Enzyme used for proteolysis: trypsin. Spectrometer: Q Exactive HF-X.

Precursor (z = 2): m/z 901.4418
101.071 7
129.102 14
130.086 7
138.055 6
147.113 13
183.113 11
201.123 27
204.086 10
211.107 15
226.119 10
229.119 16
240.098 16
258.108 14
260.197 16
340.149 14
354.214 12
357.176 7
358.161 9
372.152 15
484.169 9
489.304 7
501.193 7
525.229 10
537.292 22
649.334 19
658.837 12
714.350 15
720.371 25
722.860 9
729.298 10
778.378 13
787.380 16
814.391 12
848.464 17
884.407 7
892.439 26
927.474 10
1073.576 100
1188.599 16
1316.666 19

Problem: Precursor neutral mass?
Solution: Computed: 1800.869 Da. Method: (m/z − 1.00728) × 2.

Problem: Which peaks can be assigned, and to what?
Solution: y1 +K = 147.113, y2 +L = 260.197, y4 +TQ = 489.304, y5 +C[+57.0215] = 649.334, y6 +A = 720.371, y7 +K = 848.464, y9 +PQ = 1073.576, y9^2 = 537.292, y10 +D = 1188.599, y12 +GA = 1316.666, y12^2 = 658.837, y13^2 +Q = 722.860, y14^2 +E = 787.380, b2 +EV = 229.119, b3 +E = 358.161, b7 = 729.298, y1-18 = 129.102, y1-17 = 130.086, y13-17^2 = 714.350, y14-18^2 = 778.378, b2-18 = 211.107, b3-18 = 340.149, b5-18 = 525.229, a2 = 201.123, precursor-18^2 = 892.439, int(PQ) = 226.119, int(EQ-18) = 240.098, int(EQ) = 258.108, int(PQK) = 354.214, int(VEQ) = 357.176, int(QGAD) = 372.152, Imm-Q = 101.071

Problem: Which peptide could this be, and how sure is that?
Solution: EVEQGADPQKAC[+57.0215]TQLK
Posterior probability: 99%
Competing matches: none

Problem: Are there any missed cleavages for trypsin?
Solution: Yes, 1; the enzyme did not cut after K10.

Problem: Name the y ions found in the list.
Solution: y1, y2, y4, y5, y6, y7, y9, y10, y12, y13 and y14.

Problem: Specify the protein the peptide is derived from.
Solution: Saposin B-type domain-containing protein (DPMN_024834, A0A9D4LS46, Dreissena polymorpha), residues 253 to 268.

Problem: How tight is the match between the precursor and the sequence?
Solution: The mass error is +0.8 ppm, as the calculated m/z is 901.4411.